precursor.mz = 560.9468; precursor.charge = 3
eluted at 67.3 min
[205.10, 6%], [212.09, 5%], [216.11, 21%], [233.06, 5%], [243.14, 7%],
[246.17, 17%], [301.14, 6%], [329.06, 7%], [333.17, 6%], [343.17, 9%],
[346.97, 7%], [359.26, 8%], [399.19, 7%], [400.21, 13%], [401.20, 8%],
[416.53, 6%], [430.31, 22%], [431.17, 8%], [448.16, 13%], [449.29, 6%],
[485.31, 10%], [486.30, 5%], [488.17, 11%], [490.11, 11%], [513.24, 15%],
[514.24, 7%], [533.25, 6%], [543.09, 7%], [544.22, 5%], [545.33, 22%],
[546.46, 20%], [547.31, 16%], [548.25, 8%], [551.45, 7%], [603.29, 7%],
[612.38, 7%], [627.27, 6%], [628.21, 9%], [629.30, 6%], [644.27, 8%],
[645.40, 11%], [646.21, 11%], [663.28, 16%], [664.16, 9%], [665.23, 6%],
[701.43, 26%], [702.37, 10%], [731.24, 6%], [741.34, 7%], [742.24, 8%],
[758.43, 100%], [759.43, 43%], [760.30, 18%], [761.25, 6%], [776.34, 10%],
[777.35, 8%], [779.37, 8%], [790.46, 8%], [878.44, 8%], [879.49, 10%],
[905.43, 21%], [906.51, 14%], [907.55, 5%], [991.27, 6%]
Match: SQMNSDLFGGVDAIVK
Assignment confidence: 99%
Modifications: none | Chemical formula: C72H117N19O25S | Precursor error: -0.2 ppm | Share of listed intensity explained: 48% | Cleavages seen: 10 of 15 | Precursor neutral mass: 1679.819 Da | Cleavage: one end was not made by the enzyme
Identified fragments:
[205.10, 6%] "n/a", [212.09, 5%] "n/a", [216.11, 21%] "b2", [233.06, 5%] "n/a", [243.14, 7%] "n/a",
[246.17, 17%] "y2", [301.14, 6%] "n/a", [329.06, 7%] "b3-H2O", [333.17, 6%] "n/a", [343.17, 9%] "n/a",
[346.97, 7%] "n/a", [359.26, 8%] "y3", [399.19, 7%] "n/a", [400.21, 13%] "n/a", [401.20, 8%] "n/a",
[416.53, 6%] "n/a", [430.31, 22%] "y4", [431.17, 8%] "y4 iso1", [448.16, 13%] "n/a", [449.29, 6%] "n/a",
[485.31, 10%] "n/a", [486.30, 5%] "n/a", [488.17, 11%] "n/a", [490.11, 11%] "n/a", [513.24, 15%] "n/a",
[514.24, 7%] "n/a", [533.25, 6%] "n/a", [543.09, 7%] "n/a", [544.22, 5%] "n/a", [545.33, 22%] "y5",
[546.46, 20%] "n/a", [547.31, 16%] "n/a", [548.25, 8%] "n/a", [551.45, 7%] "n/a", [603.29, 7%] "n/a",
[612.38, 7%] "n/a", [627.27, 6%] "n/a", [628.21, 9%] "n/a", [629.30, 6%] "n/a", [644.27, 8%] "y6",
[645.40, 11%] "n/a", [646.21, 11%] "b6-NH3", [663.28, 16%] "b6", [664.16, 9%] "b6 iso1", [665.23, 6%] "n/a",
[701.43, 26%] "y7", [702.37, 10%] "y7 iso1", [731.24, 6%] "n/a", [741.34, 7%] "n/a", [742.24, 8%] "n/a",
[758.43, 100%] "y8", [759.43, 43%] "y8 iso1", [760.30, 18%] "n/a", [761.25, 6%] "n/a", [776.34, 10%] "b7",
[777.35, 8%] "n/a", [779.37, 8%] "n/a", [790.46, 8%] "n/a", [878.44, 8%] "n/a", [879.49, 10%] "n/a",
[905.43, 21%] "y9 or b8-H2O", [906.51, 14%] "n/a", [907.55, 5%] "n/a", [991.27, 6%] "n/a"

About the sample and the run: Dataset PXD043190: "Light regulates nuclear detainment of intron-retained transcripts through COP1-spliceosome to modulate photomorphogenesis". The sample was obtained from Arabidopsis thaliana. Conditions of this sample: genotype: DCS6 overexpression (YFP tag); treatment: immunoprecipitation bait DCS6 (YFP tag). Peptides were produced with trypsin as the protease. Acquisition details: instrument Orbitrap Fusion, fragmentation HCD. MS2 resolution: low (0.5 m/z tolerance).